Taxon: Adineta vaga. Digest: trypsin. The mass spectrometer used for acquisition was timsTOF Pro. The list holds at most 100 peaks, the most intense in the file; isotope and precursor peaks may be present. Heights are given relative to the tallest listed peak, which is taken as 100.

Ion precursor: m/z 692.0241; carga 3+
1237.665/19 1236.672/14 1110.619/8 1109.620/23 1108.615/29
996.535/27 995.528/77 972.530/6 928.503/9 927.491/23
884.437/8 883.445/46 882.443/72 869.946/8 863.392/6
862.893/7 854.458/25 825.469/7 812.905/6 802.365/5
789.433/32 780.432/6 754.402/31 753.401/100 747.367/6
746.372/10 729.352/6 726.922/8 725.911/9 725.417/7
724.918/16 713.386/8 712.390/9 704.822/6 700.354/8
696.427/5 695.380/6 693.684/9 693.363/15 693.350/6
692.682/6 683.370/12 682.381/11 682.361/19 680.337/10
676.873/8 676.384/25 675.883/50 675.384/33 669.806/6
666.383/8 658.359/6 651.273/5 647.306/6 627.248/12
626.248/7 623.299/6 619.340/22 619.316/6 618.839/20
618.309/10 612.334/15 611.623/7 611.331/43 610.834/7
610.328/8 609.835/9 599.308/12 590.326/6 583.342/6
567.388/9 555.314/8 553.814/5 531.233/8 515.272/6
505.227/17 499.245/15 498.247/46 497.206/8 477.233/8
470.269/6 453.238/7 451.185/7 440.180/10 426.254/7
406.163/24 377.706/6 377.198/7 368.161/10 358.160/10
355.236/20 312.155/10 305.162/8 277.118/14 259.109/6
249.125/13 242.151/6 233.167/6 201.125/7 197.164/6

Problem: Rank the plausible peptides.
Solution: {"GYFEEVIQLLEAALGHER": "99%"}

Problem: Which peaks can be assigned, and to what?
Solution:
| m/z | ion |
|---|---|
| 242.151 | internal IQ |
| 249.125 | internal FE-CO |
| 259.109 | internal FE-H2O |
| 277.118 | internal FE |
| 355.236 | internal IQL |
| 358.160 | internal EEV |
| 368.161 | b3 |
| 377.198 | y7++ |
| 406.163 | internal FEE |
| 440.180 | internal YFE |
| 497.206 | b4 |
| 498.247 | y4 |
| 505.227 | internal FEEV |
| 609.835 | y11-H2O++ |
| 610.328 | y11-NH3++ |
| 610.834 | y11-NH3++ M+1 |
| 611.331 | y5 |
| 612.334 | y5 M+1 |
| 618.839 | y11++ |
| 619.340 | y11++ M+1 |
| 626.248 | b5 |
| 666.383 | y12-H2O++ |
| 675.384 | y12++ |
| 675.883 | y12++ M+1 |
| 676.384 | y12++ M+2 |
| 682.361 | y6 |
| 683.370 | y6 M+1 |
| 724.918 | y13++ |
| 725.417 | y13++ M+1 |
| 753.401 | y7 |
| 754.402 | y7 M+1 |
| 780.432 | y14-H2O++ |
| 789.433 | y14++ |
| 882.443 | y8 |
| 883.445 | y8 M+1 |
| 927.491 | y16++ |
| 995.528 | y9 |
| 996.535 | y9 M+1 |
| 1108.615 | y10 |
| 1109.620 | y10 M+1 |
| 1110.619 | y10 M+2 |
| 1236.672 | y11 |
| 1237.665 | y11 M+1 |

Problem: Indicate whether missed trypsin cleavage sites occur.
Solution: Count: 0.

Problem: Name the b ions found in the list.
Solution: b3, b4 and b5.

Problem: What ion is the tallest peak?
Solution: At m/z 753.401: y7, corresponding to the last 7 residues (AALGHER), charge 1+.